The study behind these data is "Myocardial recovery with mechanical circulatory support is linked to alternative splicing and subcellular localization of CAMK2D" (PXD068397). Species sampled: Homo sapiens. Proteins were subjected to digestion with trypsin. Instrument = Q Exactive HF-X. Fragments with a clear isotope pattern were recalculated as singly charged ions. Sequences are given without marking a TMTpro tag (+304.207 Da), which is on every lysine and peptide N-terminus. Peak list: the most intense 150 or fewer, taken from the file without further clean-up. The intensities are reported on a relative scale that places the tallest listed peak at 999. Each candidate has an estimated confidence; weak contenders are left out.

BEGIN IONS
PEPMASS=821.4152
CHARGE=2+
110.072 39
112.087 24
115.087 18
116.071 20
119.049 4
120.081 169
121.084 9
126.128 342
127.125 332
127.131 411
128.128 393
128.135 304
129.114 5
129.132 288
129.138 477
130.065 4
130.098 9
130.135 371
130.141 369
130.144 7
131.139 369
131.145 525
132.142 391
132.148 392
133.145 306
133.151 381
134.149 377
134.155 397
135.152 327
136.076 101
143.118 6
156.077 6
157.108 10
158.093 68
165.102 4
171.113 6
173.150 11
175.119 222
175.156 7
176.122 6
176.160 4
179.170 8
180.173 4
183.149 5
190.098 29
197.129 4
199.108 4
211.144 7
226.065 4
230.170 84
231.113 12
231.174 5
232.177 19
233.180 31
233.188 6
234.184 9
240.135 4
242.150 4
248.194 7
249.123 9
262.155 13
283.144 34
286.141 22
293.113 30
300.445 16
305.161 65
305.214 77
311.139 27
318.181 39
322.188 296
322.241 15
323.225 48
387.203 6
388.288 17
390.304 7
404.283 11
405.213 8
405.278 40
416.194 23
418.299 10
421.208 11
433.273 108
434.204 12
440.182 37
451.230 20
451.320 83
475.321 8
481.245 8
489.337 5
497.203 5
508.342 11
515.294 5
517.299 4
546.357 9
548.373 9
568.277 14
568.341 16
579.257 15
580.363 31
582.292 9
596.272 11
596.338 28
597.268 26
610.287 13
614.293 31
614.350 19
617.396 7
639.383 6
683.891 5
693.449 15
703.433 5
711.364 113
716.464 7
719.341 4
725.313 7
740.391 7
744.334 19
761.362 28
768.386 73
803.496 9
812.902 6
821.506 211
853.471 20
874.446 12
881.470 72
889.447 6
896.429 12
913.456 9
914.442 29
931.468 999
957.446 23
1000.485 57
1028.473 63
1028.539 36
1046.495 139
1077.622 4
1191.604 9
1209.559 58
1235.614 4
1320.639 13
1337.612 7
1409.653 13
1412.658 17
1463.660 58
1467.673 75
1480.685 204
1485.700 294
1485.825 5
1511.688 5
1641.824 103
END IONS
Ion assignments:
imm. R-NH3: 112.087
imm. F: 120.081
imm. F iso1: 121.084
reporter: 126.128
reporter: 127.125
reporter: 127.131
reporter: 128.128
reporter: 128.135
imm. R: 129.114
reporter: 129.132
reporter: 129.138
reporter: 130.135
reporter: 130.141
reporter: 130.144
reporter: 131.139
reporter: 131.145
reporter: 132.142
reporter: 132.148
reporter: 133.145
reporter: 133.151
reporter: 134.149
reporter: 134.155
reporter: 135.152
imm. Y: 136.076
internal GI-CO: 143.118
y1-H2O: 157.108
y1-NH3: 158.093
internal GI: 171.113
y1: 175.119
y1 iso1: 176.122
internal FY-CO: 283.144
internal DGI: 286.141
internal YE: 293.113
y2-NH3: 305.161
whole tag: 305.214
internal FY: 311.139
internal GIF: 318.181
y2: 322.188
a1: 405.278
b1: 433.273
y3-NH3: 434.204
internal FYE: 440.182
y3: 451.230
internal GIFY: 481.245
a2: 568.341
b2: 596.338
y4-NH3: 597.268
y4: 614.293
b3: 711.364
a4: 740.391
y5-NH3: 744.334
y5: 761.362
b4: 768.386
precursor-NH3 2+: 812.902
a5: 853.471
y6: 874.446
b5: 881.470
y7-H2O: 913.456
y7-NH3: 914.442
y7: 931.468
b6: 1028.539
y8: 1046.495
b7: 1191.604
y9: 1209.559
b8: 1320.639
precursor: 1641.824
Proposed sequence: QYDGIFYEFR
Estimated probability: 0.99
PTMs: only the fixed ones
Calculated mass: 1640.8159 Da
Explained intensity: 84%
Bond coverage: 9 of 9
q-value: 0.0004
From protein: Protein NipSnap homolog 3A (NIPSNAP3A, Q9UFN0)
Protein positions: 31-40
Order taken from the database: none